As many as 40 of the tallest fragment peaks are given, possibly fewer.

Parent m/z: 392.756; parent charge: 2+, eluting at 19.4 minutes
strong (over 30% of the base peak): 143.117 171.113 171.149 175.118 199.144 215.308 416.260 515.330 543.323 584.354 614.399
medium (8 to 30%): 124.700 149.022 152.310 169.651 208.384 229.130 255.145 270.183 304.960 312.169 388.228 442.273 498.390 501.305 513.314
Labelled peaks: 143.117 [a2] | 171.113 [b2] | 175.118 [y1] | 229.130 [y2-NH3] | 270.183 [b3] | 416.260 [y4] | 515.330 [y5] | 614.399 [y6]
Candidates:
  AVVVAVAR (0.99)
Mods: none
Bonds covered: 4 of 7
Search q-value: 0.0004
Protein match: Fatty acyl-CoA reductase Rv0547c (Rv0547c, O06413)
Position in protein: 65-72
Species: Mycobacterium tuberculosis

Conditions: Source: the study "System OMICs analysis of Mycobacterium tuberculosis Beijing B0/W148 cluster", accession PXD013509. Species: Mycobacterium tuberculosis. The proteins had been digested by trypsin. Tandem mass spectra were obtained on Q Exactive.